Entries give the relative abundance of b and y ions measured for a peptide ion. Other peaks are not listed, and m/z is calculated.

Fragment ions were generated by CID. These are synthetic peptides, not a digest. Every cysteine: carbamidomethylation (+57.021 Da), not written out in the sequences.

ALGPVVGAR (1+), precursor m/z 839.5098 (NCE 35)
242.150|1[b3]  246.156|3[y2]  303.178|10[y3]  339.203|20[b4]  402.246|27[y4]  438.271|82[b5]  501.314|5[y5]  537.340|100[b6]  594.361|27[b7]  598.367|54[y6]
655.389|78[y7]  665.398|37[b8]  768.473|18[y8]

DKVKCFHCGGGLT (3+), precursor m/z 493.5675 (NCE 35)
233.150|1[y2]  236.150|1[b4++]  244.129|1[b2]  290.171|1[y3]  316.165|1[b5++]  343.198|1[b3]  347.193|1[y4]  389.699|1[b6++]  404.214|1[y5]  424.690|1[y8++]
458.229|1[b7++]  471.293|1[b4]  504.705|1[y9++]  538.244|1[b8++]  564.245|1[y6]  566.755|1[b9++]  568.752|1[y10++]  595.266|1[b10++]  618.287|1[y11++]  623.776|4[b11++]
631.323|1[b5]  680.318|100[b12++]  701.304|1[y7]  778.392|1[b6]  848.372|1[y8]  915.451|1[b7]  1008.403|1[y9]  1132.503|1[b9]

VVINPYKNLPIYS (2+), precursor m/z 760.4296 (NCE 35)
269.113|14[y2]  312.228|3[b3]  382.197|1[y3]  426.271|7[b4]  464.766|1[b8++]  479.250|40[y4]  499.271|1[y8++]  521.308|7[b9++]  523.324|1[b5]  547.798|4[y9++]
569.835|36[b10++]  592.334|3[y5]  604.819|5[y10++]  626.377|55[b11++]  661.361|11[y11++]  686.387|4[b6]  706.377|2[y6]  707.908|100[b12++]  710.895|1[y12++]  814.482|3[b7]
834.472|2[y7]  928.525|3[b8]  997.535|1[y8]  1041.609|82[b9]  1094.588|22[y9]  1138.662|1[b10]  1208.631|8[y10]  1251.746|46[b11]  1321.715|2[y11]

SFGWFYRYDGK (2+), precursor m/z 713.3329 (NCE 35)
204.134|8[y2]  235.108|5[b2]  292.129|6[b3]  319.161|4[y3]  401.198|1[y6++]  472.724|1[b7++]  474.732|2[y7++]  478.208|8[b4]  482.225|7[y4]  554.256|1[b8++]
567.772|18[y8++]  596.283|50[y9++]  625.277|5[b5]  638.326|16[y5]  640.280|1[b10++]  669.817|16[y10++]  788.340|1[b6]  801.389|39[y6]  944.441|11[b7]  948.457|73[y7]
1107.505|7[b8]  1134.537|8[y8]  1191.558|25[y9]  1222.532|100[b9]  1279.553|10[b10]  1338.627|1[y10]

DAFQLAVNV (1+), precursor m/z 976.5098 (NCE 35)
331.198|1[y3]  334.140|1[b3]  402.235|1[y4]  462.198|2[b4]  515.319|3[y5]  575.282|10[b5]  643.377|3[y6]  646.320|33[b6]  745.388|100[b7]  790.446|2[y7]
859.431|28[b8]  861.483|1[y8]

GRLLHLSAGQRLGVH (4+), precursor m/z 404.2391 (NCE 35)
128.076|1[y2++]  156.077|18[y1]  164.111|1[b3++]  193.124|1[b5+++]  213.129|1[y4++]  214.130|1[b2]  220.653|1[b4++]  237.142|1[y6+++]  255.145|1[y2]  256.149|1[y7+++]
259.829|1[b7+++]  283.508|1[b8+++]  289.182|41[b5++]  291.180|1[y5++]  302.515|1[b9+++]  312.167|3[y3]  327.214|2[b3]  345.724|21[b6++]  346.533|16[y10+++]  355.209|1[y6++]
383.720|10[y7++]  389.240|11[b7++]  397.235|1[b11+++]  419.238|16[y8++]  424.759|3[b8++]  425.251|4[y4]  434.930|2[b12+++]  440.298|15[b4]  453.269|1[b9++]  453.937|14[b13+++]
462.754|100[y9++]  467.609|6[y13+++]  486.960|39[b14+++]  517.299|1[b10++]  519.296|41[y10++]  519.643|41[y14+++]  577.357|34[b5]  581.352|2[y5]  587.826|2[y11++]  595.349|1[b11++]
644.368|1[y12++]  680.402|20[b13++]  690.441|1[b6]  709.410|1[y6]  766.432|3[y7]  777.473|1[b7]  837.469|1[y8]  848.510|1[b8]  905.532|1[b9]  924.501|1[y9]

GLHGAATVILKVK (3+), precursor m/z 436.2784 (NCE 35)
147.113|6[y1]  171.113|3[b2]  183.100|4[b4++]  244.184|8[y4++]  246.181|12[y2]  254.137|1[b6++]  300.726|58[y5++]  304.661|9[b7++]  308.172|15[b3]  350.260|19[y6++]
354.195|10[b8++]  365.193|6[b4]  374.276|33[y3]  400.784|11[y7++]  410.737|11[b9++]  467.279|5[b10++]  471.821|2[y9++]  487.360|100[y4]  500.332|49[y10++]  507.267|10[b6]
531.327|8[b11++]  568.861|75[y11++]  580.861|21[b12++]  600.444|95[y5]  608.315|41[b7]  625.403|2[y12++]  699.513|12[y6]  707.383|43[b8]  800.560|1[y7]  820.468|12[b9]
871.598|1[y8]  933.552|4[b10]  942.635|1[y9]  999.656|1[y10]  1061.647|1[b11]

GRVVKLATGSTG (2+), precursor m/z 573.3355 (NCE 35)
177.087|4[y2]  214.130|10[b2]  264.119|5[y3]  313.198|9[b3]  321.140|2[y4]  327.227|3[b6++]  362.745|6[b7++]  412.267|69[b4]  413.269|20[b8++]  417.240|1[y9++]
422.188|23[y5]  441.780|13[b9++]  485.296|24[b10++]  493.225|21[y6]  535.819|50[b11++]  540.362|59[b5]  544.825|10[y11++]  606.309|11[y7]  653.446|59[b6]  724.483|100[b7]
734.404|20[y8]  825.531|22[b8]  833.473|8[y9]  882.552|23[b9]  932.541|13[y10]  969.584|8[b10]  1070.632|1[b11]  1088.642|1[y11]